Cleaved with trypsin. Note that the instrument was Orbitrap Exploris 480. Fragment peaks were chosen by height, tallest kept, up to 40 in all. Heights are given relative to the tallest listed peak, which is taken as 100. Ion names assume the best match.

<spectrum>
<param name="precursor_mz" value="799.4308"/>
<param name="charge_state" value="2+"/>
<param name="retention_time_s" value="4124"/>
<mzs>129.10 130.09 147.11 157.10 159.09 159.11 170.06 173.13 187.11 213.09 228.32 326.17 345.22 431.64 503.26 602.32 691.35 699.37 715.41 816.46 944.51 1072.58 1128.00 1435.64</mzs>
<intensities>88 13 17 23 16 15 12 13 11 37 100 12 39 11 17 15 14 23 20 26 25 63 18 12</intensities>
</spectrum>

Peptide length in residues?
It has 14 residues.

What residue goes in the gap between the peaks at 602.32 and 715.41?
Here the gap is 113.09, a match for leucine or isoleucine (L/I) with its residue mass of 113.08.

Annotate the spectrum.
y(4) 503.26; y(5) 602.32; y(6) 715.41; y(7) 816.46; y(8) 944.51; y(9) 1072.58; y(12)^2+ 699.37; a(2) 173.13; internal PDI 326.17

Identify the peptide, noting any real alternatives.
ISPDIQQTLVAEQR
Posterior probability: 99%

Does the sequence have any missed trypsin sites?
Zero.